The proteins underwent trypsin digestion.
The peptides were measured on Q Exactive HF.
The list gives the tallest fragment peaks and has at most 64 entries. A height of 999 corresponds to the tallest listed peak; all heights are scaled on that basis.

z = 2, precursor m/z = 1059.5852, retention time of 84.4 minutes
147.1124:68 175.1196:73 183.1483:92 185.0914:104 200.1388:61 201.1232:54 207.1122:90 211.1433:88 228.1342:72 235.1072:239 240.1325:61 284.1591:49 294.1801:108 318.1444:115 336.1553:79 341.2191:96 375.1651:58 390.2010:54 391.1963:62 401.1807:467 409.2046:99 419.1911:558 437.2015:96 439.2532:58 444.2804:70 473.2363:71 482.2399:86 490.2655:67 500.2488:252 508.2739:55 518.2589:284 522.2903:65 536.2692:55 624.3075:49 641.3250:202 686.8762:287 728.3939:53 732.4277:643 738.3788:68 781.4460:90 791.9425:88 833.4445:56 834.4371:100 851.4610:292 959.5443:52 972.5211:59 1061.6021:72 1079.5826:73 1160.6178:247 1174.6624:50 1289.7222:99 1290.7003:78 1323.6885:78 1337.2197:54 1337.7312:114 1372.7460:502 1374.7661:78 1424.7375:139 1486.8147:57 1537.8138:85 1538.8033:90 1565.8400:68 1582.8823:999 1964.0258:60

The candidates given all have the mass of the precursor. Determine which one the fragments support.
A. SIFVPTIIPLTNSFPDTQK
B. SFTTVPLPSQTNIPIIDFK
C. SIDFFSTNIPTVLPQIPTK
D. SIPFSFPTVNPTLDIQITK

Answer: B (SFTTVPLPSQTNIPIIDFK). Per candidate, the matched b and y ions number 3 for A, 14 for B, 2 for C and 2 for D.

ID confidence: 0.90
Matched peaks: y1 147.1124 | PL-28 internal 183.1483 | PS internal 185.0914 | NI-28 internal 200.1388 | TV internal 201.1232 | a2 207.1122 | PL internal 211.1433 | NI internal 228.1342 | b2 235.1072 | y2 294.1801 | b3-18 318.1444 | b3 336.1553 | y3-18 391.1963 | y3 409.2046 | b4-18 419.1911 | b4 437.2015 | PIID internal 439.2532 | a5 508.2739 | b5-18 518.2589 | y4 522.2903 | b5 536.2692 | PSQTNI internal 641.3250 | y12^2+ 686.8762 | b7-18 728.3939 | y6 732.4277 | y14^2+ 791.9425 | y8 959.5443 | y12 1372.7460 | y14-17 1565.8400 | y14 1582.8823